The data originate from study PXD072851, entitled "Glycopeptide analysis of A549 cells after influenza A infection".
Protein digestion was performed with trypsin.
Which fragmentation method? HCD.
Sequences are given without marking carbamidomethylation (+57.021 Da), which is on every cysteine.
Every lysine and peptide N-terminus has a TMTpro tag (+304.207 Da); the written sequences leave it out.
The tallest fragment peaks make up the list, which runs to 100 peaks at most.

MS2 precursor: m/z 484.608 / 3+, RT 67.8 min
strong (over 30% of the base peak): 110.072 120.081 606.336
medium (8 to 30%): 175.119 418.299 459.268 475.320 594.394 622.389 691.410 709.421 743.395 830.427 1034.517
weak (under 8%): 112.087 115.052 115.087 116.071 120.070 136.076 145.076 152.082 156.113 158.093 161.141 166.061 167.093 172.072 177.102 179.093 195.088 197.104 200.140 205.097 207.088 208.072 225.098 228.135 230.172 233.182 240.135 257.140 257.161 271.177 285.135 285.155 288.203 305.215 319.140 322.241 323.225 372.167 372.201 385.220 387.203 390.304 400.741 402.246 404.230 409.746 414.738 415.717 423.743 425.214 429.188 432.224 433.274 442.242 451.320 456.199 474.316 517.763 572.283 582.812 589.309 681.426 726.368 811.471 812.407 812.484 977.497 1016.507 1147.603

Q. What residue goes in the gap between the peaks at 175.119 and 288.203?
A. Difference 113.084, in line with leucine or isoleucine (L/I) (residue mass 113.084).

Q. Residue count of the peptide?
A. Peptide length = 10 residues.

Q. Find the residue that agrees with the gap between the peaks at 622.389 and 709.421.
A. A residue mass of 87.032, that of serine (S), matches the observed gap of 87.032.

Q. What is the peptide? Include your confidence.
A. LGFSHFGNIR
Reliability: 0.99
Alternative assignments: none

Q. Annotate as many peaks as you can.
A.
ion	m/z
y1	175.119
y2	288.203
y3	402.246
y4	459.268
y5	606.336
y6	743.395
y6^2+	372.201
y7	830.427
y7^2+	415.717
y8	977.497
y9	1034.517
y9^2+	517.763
b1	418.299
b2	475.320
b3	622.389
b4	709.421
b5^2+	423.743
b8^2+	582.812
y1-NH3	158.093
y2-NH3	271.177
y3-NH3	385.220
y4-NH3	442.242
y5-NH3	589.309
y6-NH3	726.368
y9-H2O	1016.507
b4-H2O	691.410
b5-H2O^2+	414.738
a1	390.304
a3	594.394
a4	681.426
internal-GN	172.072
internal-GF-CO	177.102
internal-SH-CO	197.104
internal-NI-CO	200.140
internal-GF	205.097
internal-SH-H2O	207.088
internal-SH	225.098
internal-NI	228.135
internal-HF-CO	257.140
internal-HF	285.135
internal-GNI	285.155
internal-FGN	319.140
internal-FSH	372.167
internal-GFSH	429.188
internal-FGNI	432.224
internal-HFGN	456.199
immonium H	110.072
immonium R-NH3	112.087
immonium F	120.081
whole tag	305.215

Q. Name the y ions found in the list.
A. y1, y2, y3, y4, y5, y6, y7, y8 and y9.

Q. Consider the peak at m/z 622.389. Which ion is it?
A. The signal at m/z 622.389 is annotated b3: the first 3 residues (LGF), charge 1+.